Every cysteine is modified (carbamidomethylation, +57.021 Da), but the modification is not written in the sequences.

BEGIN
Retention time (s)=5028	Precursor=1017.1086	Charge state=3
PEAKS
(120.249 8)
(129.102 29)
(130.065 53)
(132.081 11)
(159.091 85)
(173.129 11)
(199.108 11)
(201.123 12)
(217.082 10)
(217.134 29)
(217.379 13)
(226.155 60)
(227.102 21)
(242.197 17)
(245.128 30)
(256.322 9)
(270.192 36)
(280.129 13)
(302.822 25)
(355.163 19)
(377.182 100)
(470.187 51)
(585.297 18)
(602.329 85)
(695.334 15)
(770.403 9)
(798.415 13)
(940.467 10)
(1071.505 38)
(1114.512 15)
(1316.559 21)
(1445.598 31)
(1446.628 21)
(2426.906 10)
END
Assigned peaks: y(2) (280.129), y(3) (377.182), y(5) (602.329), y(9) (1071.505), b(2) (270.192), b(7) (798.415), b(10) (1114.512), b(12) (1316.559), y(5)-NH3 (585.297), a(2) (242.197), int PE-CO (199.108), int SE (217.082), int PF-CO (217.134), int PK (226.155), int PE (227.102), int PF (245.128), int PEQ (355.163), int PEQD (470.187), int PEQDPK (695.334), Imm-W (159.091)
Proposed sequence: RIPSQSESNDSDEWSEMPEQDPKPFN, probability 90%
Bond coverage: 8 of 25
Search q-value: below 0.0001
From protein: DNA gyrase inhibitor YacG (yacG, B4F0Z6)
Taxon: Proteus mirabilis
Neutral mass: 3048.304 Da
Order not shown by the fragments: R1-I2, P3-E7, S8-D10, S11-D12, E13-M17, P18-D21, P22-K23, F25-N26

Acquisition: The study's record names Candida albicans and Proteus mirabilis HI4320. Recorded for this sample: strain: HI4320; medium: KBM cell culture medium; treatment: none (unconditioned medium); time: 5 h. Peptides were produced with trypsin as the protease. Source instrument: Q Exactive HF.